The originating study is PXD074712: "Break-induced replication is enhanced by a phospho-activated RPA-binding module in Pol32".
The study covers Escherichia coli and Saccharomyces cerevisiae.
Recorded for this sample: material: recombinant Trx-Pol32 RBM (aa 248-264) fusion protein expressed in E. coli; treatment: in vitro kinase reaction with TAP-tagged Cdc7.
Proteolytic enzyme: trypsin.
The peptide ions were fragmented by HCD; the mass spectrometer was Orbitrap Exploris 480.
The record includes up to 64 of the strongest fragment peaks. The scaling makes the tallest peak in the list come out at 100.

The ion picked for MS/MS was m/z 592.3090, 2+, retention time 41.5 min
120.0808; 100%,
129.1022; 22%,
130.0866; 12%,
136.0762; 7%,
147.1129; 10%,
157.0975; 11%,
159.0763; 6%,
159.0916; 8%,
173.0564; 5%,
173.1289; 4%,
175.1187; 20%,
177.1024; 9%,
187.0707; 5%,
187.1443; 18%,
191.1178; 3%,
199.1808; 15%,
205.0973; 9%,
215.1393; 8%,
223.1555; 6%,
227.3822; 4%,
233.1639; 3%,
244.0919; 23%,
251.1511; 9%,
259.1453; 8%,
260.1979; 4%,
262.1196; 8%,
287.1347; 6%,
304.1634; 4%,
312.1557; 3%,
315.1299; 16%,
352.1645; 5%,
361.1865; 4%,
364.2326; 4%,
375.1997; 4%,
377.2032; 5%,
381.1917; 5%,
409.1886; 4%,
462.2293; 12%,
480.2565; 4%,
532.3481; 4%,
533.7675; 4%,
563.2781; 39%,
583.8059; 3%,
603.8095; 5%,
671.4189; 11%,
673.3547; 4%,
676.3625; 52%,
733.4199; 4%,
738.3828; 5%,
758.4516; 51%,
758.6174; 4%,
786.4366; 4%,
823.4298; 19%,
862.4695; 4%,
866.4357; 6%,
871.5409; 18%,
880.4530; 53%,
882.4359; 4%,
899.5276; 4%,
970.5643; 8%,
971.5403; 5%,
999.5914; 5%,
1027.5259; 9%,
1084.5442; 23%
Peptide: VGFGFLTSAER - 0.99
Formula: C54H82N14O16 | Precursor mass error: +0.1 ppm | Share of listed intensity explained: 59% | Bonds covered: 10 of 10 | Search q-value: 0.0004 | Protein's organism: Escherichia coli | Neutral mass: 1182.603 Da | Specificity: one end was not made by the enzyme
Interpreted peaks: y1 +R = 175.1187, y3 +AE = 375.1997, y4 +S = 462.2293, y5 +T = 563.2781, y6 +L = 676.3625, y7 +F = 823.4298, y9 +FG = 1027.5259, y10 +G = 1084.5442, b2 +VG = 157.0975, b3 +F = 304.1634, b4 +G = 361.1865, b9 = 880.4530, y2-NH3 = 287.1347, y10-H2O 2+ = 533.7675, a2 = 129.1022, internal SA = 159.0763, internal GF-CO = 177.1024, internal LT-CO = 187.1443, internal GF = 205.0973, internal LT = 215.1393, internal GFG = 262.1196, internal FGF = 352.1645, internal GFGF = 409.1886, Imm-F = 120.0808